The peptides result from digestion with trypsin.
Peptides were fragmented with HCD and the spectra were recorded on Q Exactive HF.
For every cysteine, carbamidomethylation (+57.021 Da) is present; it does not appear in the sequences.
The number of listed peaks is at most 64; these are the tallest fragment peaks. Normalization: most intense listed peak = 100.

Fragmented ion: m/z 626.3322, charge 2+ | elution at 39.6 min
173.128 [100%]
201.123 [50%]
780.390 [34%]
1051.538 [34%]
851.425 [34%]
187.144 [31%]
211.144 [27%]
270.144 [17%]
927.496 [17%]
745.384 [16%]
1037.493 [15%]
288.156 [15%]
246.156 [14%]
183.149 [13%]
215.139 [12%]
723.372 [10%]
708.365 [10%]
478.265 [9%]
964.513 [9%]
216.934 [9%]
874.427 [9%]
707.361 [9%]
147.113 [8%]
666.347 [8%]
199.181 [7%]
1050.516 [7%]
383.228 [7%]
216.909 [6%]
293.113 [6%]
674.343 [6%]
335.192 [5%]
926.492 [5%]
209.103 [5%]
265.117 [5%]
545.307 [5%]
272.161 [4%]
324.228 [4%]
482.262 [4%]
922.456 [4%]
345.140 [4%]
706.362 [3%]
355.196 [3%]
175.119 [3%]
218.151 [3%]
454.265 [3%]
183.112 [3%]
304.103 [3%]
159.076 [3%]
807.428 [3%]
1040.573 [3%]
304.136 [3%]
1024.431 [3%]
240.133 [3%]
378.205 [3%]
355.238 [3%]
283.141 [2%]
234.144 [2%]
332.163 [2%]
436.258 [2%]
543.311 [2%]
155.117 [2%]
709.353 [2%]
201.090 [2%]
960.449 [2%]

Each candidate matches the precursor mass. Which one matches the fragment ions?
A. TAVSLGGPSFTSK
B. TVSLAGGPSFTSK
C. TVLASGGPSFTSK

B, peptide TVSLAGGPSFTSK. For the b and y ions, the match counts are 8 for A, 12 for B and 9 for C.

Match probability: 99%
Ion assignments:
147.113 → y1
173.128 → a2
183.112 → b2-H2O
201.123 → b2
234.144 → y2
270.144 → b3-H2O
272.161 → internal SLA
283.141 → internal AGGP
288.156 → b3
332.163 → internal PSF
335.192 → y3
383.228 → b4-H2O
454.265 → b5-H2O
482.262 → y4
666.347 → y6
723.372 → y7
780.390 → y8
851.425 → y9
964.513 → y10
1051.538 → y11